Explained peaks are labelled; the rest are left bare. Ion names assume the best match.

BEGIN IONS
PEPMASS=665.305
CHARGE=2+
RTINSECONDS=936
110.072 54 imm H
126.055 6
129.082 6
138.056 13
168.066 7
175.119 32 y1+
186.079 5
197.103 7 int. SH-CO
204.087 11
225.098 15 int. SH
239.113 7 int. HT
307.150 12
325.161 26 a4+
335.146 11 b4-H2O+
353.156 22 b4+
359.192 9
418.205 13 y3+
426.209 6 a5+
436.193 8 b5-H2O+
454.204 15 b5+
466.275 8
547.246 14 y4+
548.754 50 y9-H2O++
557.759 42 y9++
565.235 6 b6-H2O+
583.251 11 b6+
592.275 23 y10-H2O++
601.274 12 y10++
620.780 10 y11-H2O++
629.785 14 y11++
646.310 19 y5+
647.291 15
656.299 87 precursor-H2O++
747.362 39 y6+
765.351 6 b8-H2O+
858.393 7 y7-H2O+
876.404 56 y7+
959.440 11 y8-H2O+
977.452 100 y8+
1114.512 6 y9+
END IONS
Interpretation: AGSHTETVEQDR
Conf.: secure
Other candidates: none close
PTMs: none; Calculated monoisotopic mass: 1328.5957 Da; From protein: Cornulin (CRNN, Q9UBG3); Organism: Homo sapiens; Termini: one end was not made by the enzyme; Order taken from the database: Q10-D11

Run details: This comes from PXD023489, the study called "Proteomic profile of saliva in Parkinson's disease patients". The sample under study is from Homo sapiens. Sample conditions: material: saliva. Digestion protease: trypsin. Mass spectrometer used: Q Exactive.